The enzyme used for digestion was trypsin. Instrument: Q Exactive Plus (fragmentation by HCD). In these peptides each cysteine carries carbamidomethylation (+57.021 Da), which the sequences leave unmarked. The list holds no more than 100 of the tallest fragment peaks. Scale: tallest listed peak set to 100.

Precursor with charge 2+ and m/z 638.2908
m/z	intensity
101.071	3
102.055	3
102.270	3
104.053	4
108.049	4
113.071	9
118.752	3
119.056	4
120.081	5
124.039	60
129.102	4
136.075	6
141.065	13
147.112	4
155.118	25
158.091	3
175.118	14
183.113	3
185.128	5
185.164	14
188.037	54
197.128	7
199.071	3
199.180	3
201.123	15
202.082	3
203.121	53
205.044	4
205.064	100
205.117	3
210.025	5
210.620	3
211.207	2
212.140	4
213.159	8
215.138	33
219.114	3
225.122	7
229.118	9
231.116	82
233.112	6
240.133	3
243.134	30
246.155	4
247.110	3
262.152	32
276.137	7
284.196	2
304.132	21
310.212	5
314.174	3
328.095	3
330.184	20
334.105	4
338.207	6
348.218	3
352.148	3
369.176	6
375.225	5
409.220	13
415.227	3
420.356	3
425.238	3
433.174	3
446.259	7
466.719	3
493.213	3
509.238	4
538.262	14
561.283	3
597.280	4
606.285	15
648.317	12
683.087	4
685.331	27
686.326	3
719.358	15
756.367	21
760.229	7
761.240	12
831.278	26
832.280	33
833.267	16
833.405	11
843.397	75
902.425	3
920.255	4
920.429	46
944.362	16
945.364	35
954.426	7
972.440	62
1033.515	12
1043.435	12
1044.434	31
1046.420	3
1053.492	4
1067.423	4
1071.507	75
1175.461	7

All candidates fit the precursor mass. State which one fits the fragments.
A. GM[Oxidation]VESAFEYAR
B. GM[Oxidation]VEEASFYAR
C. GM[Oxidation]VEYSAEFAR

Best fit: A

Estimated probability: 90%
Peaks accounted for: imm E 102.055, imm M 104.053, imm F 120.081, imm Y 136.075, b2-CH4SO 141.065, y1-NH3 158.091, y1 175.118, b2 205.064, b3-CH4SO 240.133, y2 246.155, a3 276.137, b3 304.132, b4-CH4SO 369.176, y3 409.220, b4 433.174, y4 538.262, precursor-CH4SO++ 606.285, y5 685.331, y6 756.367, y7 843.397, y8-H2O 954.426, y8 972.440, y9-H2O 1053.492, y9 1071.507